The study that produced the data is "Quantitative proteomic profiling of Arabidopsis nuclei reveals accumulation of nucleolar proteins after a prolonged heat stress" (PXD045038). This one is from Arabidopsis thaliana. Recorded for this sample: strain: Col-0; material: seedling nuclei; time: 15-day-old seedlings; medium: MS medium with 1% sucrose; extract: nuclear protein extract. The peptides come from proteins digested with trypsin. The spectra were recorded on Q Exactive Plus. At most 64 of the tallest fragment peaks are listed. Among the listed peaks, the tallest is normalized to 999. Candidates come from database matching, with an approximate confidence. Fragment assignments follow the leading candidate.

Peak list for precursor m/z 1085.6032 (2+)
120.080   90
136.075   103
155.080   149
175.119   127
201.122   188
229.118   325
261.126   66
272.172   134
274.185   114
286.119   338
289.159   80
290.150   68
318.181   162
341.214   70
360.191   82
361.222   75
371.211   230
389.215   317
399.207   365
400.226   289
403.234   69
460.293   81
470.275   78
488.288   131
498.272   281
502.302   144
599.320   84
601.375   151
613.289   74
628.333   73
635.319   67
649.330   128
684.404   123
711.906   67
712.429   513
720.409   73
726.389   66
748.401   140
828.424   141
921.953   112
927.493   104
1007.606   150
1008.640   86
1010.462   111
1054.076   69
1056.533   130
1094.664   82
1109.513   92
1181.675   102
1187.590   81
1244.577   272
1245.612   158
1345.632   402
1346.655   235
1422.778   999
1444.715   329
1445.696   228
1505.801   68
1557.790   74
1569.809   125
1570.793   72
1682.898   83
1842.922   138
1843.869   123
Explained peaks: imm(F) (120.080), y1 (175.119), y2 (274.185), int(FAA) (290.150), b3 (318.181), int(VLM[+15.9949]) (360.191), a4 (361.222), b4-H2O (371.211), b4 (389.215), y3 (403.234), b5-H2O (470.275), b5 (488.288), b6 (601.375), b7-CH4SO (684.404), y14++ (711.906), y6 (712.429), a7 (720.409), b7 (748.401), y9 (1007.606), y10 (1094.664), y11 (1181.675), y14 (1422.778), y15 (1569.809), y16 (1682.898)
Proposed sequence: VFAAVLM[+15.9949]PGSSSPVVPVIEVR
Certainty: secure, 99%
Modifications: oxidation on M7
Chemical formula: C99H164N24O28S
Precursor error: +2.3 ppm
Intensity explained: 40%
Backbone bonds with an ion: 12 of 20
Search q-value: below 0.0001
Observed mass: 2169.192 Da
Order not shown by the fragments: V1-A3, P8-S10, P13-V15, P16-I18